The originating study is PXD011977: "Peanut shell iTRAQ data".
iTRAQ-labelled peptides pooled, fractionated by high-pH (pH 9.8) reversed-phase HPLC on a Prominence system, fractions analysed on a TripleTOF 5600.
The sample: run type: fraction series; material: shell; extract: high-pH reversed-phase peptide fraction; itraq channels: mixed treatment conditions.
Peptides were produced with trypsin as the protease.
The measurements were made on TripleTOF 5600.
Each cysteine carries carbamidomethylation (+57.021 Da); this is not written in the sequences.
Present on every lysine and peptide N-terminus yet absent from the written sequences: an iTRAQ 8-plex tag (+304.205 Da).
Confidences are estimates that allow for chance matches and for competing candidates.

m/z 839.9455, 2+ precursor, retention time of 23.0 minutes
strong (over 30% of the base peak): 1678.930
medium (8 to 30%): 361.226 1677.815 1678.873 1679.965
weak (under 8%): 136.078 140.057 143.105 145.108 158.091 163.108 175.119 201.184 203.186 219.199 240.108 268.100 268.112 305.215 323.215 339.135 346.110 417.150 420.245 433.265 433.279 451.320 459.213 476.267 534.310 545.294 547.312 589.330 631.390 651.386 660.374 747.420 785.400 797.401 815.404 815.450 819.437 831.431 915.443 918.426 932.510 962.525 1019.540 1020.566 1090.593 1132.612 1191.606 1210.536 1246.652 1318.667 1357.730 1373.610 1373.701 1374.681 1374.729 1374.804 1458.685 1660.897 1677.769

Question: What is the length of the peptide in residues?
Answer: Residues: 12.

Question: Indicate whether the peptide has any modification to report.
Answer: No.

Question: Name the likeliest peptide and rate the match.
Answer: QNLSLTELDVSR [0.99]

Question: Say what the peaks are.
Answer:
ion	m/z
prec	1678.930
y3	361.226
b1	433.265
y1	175.119
b2	547.312
y7	819.437
y9	1019.540
intact tag	305.215
y4-NH3	459.213
y8-NH3	915.443
y5	589.330
prec-NH3++	831.431
b7	1090.593
b9	1318.667
y1-NH3	158.091
y11	1246.652
b3	660.374
y10	1132.612
b4	747.420
y8	932.510

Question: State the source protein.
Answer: Phospholipase A-2-activating protein (Ahy_B03g068150, A0A445A8S8), residues 607 to 618.

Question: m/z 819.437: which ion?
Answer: m/z 819.437 is assigned as y7, that is, the last 7 residues (TELDVSR), charge 1+.

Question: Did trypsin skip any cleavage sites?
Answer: No site was missed.

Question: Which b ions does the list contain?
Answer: b1, b2, b3, b4, b7 and b9.